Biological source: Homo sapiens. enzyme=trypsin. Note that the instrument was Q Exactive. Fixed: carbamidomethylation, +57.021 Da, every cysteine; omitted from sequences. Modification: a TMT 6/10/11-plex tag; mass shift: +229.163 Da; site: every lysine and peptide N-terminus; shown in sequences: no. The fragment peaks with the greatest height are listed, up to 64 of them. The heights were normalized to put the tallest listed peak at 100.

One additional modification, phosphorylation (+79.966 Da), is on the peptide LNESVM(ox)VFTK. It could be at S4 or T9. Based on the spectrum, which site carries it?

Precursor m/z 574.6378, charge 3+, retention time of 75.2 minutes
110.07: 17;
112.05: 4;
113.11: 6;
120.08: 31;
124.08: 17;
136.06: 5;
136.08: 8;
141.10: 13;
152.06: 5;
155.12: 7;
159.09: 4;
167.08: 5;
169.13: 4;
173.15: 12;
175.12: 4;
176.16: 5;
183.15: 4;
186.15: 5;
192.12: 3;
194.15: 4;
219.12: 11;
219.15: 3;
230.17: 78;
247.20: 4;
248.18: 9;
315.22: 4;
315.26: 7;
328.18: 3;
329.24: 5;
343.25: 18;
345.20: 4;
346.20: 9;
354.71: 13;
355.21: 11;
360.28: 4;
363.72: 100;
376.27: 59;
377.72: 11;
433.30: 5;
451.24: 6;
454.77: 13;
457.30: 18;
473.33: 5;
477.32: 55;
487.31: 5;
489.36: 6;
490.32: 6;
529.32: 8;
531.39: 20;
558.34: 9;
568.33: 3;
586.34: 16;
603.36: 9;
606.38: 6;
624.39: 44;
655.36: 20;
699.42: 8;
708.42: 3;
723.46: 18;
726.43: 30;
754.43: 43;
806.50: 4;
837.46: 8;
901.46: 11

The modification is located at S4, i.e. LNES(ph)VM(ox)VFTK. y2 at 477.32, y3 at 624.39 and y4 at 723.46 can be matched with the modification on S4, but not with it on T9.

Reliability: confident
Fragment annotation: imm(F) at 120.08, whole tag at 230.17, a1 at 315.26, b1 at 343.25, y1 at 376.27, b2 at 457.30, y2 at 477.32, a3 at 558.34, b3-H2O at 568.33, b3 at 586.34, y3-H2O at 606.38, y3 at 624.39, b4-H3PO4 at 655.36, y4 at 723.46, b5-H3PO4 at 754.43, y5-CH4SO at 806.50, b6-H3PO4 at 901.46